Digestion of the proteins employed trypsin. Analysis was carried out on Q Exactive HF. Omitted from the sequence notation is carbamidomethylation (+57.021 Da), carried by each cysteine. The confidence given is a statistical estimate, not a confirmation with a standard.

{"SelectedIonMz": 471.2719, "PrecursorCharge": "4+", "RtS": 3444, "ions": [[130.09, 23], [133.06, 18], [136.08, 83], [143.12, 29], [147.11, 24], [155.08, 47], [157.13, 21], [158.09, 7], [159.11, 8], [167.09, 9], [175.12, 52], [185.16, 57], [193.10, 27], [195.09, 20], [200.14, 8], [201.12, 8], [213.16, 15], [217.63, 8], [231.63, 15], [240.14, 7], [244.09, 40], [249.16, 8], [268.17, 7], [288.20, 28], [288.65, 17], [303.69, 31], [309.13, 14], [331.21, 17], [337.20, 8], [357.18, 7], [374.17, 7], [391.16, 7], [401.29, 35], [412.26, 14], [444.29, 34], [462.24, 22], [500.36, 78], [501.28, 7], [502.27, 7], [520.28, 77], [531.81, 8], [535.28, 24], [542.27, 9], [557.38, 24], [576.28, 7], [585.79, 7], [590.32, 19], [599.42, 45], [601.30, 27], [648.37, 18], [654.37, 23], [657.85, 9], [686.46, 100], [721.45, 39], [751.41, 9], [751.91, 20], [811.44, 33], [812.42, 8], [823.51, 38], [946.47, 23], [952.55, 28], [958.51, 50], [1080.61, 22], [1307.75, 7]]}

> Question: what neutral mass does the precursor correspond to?
Neutral mass: 1881.058 Da; formula: (m/z − 1.00728) × 4.

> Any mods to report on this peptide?
No modifications to list.

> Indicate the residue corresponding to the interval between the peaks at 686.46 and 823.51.
The step is 137.05; histidine (H) has residue mass 137.06 and matches it.

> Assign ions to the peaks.
175.12 -> y1 | 288.20 -> y2 | 401.29 -> y3 | 500.36 -> y4 | 599.42 -> y5 | 686.46 -> y6 | 823.51 -> y7 | 412.26 -> y7++ | 952.55 -> y8 | 1080.61 -> y9 | 1307.75 -> y11 | 654.37 -> y11++ | 751.41 -> y13++ | 501.28 -> y13+++ | 268.17 -> b3 | 158.09 -> y1-NH3 | 531.81 -> y9-H2O++ | 309.13 -> int GHN | 462.24 -> int PGIGH | 576.28 -> int PGIGHN

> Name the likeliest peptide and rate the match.
  IPGIGHNLQEHSVVLIR (confidence 0.99)

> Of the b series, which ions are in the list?
b3.